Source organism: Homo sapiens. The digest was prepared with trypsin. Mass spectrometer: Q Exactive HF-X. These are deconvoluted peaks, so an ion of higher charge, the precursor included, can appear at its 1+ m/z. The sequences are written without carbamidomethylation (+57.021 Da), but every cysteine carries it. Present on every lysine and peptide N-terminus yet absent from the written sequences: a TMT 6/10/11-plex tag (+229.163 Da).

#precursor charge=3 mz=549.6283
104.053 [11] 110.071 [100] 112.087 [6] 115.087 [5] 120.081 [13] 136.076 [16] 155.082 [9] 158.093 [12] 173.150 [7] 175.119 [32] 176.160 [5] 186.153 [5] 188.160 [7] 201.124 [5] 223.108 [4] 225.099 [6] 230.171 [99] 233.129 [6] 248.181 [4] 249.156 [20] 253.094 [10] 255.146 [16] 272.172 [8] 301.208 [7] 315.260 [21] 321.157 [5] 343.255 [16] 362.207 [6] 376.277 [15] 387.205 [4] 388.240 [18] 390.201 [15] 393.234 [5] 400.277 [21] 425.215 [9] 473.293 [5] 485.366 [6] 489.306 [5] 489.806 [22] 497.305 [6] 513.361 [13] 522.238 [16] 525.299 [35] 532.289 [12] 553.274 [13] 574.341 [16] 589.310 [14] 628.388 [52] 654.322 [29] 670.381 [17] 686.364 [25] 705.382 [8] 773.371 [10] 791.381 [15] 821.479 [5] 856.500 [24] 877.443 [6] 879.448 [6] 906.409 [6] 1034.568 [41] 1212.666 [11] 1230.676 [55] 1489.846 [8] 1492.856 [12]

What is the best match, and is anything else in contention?
IGIDIDHTQSYR
Conf.: confident, 99%

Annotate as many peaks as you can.
  175.12 y1
  425.22 y3
  553.27 y4
  654.32 y5
  791.38 y6
  906.41 y7
  343.26 b1
  400.28 b2
  513.36 b3
  628.39 b4
  856.50 b6
  158.09 y1-NH3
  321.16 y2-NH3
  773.37 y6-H2O
  315.26 a1
  485.37 a3
  110.07 imm(H)
  112.09 imm(R-NH3)
  136.08 imm(Y)
  230.17 tag ion

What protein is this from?
Msx2-interacting protein (SPEN, Q96T58), residues 1159 to 1170.

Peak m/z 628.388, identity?
It is b4 at m/z 628.388: the first 4 residues (IGID), charge 1+.

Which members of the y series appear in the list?
y1, y3, y4, y5, y6 and y7.